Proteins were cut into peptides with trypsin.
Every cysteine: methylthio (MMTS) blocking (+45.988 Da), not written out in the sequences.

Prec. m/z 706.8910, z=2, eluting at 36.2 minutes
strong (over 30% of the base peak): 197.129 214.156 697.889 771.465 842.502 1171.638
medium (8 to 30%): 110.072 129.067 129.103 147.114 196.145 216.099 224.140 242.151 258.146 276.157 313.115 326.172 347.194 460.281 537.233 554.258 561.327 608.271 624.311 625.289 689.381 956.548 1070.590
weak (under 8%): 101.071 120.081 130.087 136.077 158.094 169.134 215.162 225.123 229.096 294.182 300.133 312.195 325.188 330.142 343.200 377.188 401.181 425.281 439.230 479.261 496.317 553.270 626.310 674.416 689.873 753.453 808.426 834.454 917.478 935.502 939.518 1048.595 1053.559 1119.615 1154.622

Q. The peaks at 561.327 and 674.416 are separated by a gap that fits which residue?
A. Spacing 113.089 -> leucine or isoleucine (L/I), residue mass 113.084.

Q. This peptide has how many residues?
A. 13 residues long.

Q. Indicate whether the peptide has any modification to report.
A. No, there is none to report.

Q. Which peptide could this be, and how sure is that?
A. QITNNAPLTLAEK [very strong, 99%]

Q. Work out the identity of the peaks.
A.
101.071 a1
129.103 y1-H2O
130.087 y1-NH3
147.114 y1
214.156 a2
215.162 a2 M+1
216.099 int. TN
224.140 b2-H2O
225.123 b2-NH3
229.096 int. NN
242.151 b2
258.146 y2-H2O
276.157 y2
294.182 int. PLT-H2O
300.133 int. NNA
312.195 int. PLT
325.188 b3-H2O
326.172 b3-NH3
330.142 int. TNN
343.200 b3
347.194 y3
401.181 int. TNNA
425.281 int. PLTL
439.230 b4-H2O
460.281 y4
496.317 int. PLTLA
553.270 b5-H2O
554.258 b5-NH3
561.327 y5
624.311 b6-H2O
674.416 y6
697.889 precursor-H2O 2+
753.453 y7-H2O
771.465 y7
834.454 b8-H2O
842.502 y8
935.502 b9-H2O
939.518 y9-NH3
956.548 y9
1053.559 y10-NH3
1070.590 y10
1119.615 b11-H2O
1154.622 y11-NH3
1171.638 y11

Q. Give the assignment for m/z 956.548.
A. The annotation at m/z 956.548 is y9, which stands for the last 9 residues (NAPLTLAEK), charge 1+.

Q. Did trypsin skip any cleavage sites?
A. Count: 0.

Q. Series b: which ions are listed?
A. b2 and b3.